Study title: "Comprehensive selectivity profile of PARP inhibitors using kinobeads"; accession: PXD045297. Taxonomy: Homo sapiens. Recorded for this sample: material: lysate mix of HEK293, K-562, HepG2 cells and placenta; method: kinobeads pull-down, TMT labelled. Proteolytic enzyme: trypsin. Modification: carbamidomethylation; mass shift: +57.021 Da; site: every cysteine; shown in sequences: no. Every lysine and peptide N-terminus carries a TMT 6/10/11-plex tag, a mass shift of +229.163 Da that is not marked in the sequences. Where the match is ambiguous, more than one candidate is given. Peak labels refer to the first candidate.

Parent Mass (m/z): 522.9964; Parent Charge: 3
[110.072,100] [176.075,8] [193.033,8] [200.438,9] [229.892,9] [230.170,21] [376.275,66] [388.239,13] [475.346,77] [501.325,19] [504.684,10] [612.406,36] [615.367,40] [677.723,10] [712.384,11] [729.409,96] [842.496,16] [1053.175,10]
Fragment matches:
imm H 110.072
cleaved tag 230.170
y1 376.275
b2 388.239
y2 475.346
b3 501.325
y3 612.406
b4 615.367
b5-NH3 712.384
b5 729.409
b6 842.496
What it could be:
- GTINNLIHVK: 99%
PTMs: only the fixed ones
Elemental formula: C65[13C]8H125N17[15N]2O18
Precursor mass error: +0.9 ppm
Intensity explained: 89%
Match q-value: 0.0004
Measured neutral mass: 1565.967 Da
Residues the ladder does not order: G1-T2